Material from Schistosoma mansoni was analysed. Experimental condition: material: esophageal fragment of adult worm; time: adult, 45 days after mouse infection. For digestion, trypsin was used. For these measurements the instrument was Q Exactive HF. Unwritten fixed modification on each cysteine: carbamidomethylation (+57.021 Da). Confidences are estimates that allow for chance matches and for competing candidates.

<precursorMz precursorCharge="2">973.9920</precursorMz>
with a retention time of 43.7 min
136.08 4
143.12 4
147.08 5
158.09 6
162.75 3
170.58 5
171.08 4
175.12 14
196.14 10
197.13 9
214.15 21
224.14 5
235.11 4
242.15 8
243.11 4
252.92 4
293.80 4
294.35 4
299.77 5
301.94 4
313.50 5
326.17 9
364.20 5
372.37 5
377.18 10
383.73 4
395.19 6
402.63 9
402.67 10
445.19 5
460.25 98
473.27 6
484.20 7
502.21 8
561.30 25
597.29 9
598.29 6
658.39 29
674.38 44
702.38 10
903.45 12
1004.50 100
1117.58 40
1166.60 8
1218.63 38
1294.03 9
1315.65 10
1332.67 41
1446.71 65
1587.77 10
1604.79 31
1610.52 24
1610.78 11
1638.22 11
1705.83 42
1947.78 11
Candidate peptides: {"QLTSANNTITNDITPSTR": 0.99}
Modifications: none; Chemical formula: C79H135N25O32; Theoretical neutral mass: 1945.9705 Da; Mass error: -0.5 ppm; Intensity explained: 69%; Cleavages seen: 12 of 17; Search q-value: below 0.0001; Order not shown by the fragments: Q1-L2, S4-A5, N11-D12, P15-T17
Interpreted peaks: 175.12 (y_1 +R), 460.25 (y_4 +PST), 561.30 (y_5 +T), 674.38 (y_6 +I), 903.45 (y_8 +ND), 1004.50 (y_9 +T), 1117.58 (y_10 +I), 1218.63 (y_11 +T), 1332.67 (y_12 +N), 1446.71 (y_13 +N), 1604.79 (y_15 +SA), 1705.83 (y_16 +T), 242.15 (b_2 +QL), 158.09 (y_1-NH3), 1315.65 (y_12-NH3), 224.14 (b_2-H2O), 326.17 (b_3-NH3), 597.29 (b_6-H2O), 598.29 (b_6-NH3), 214.15 (a_2)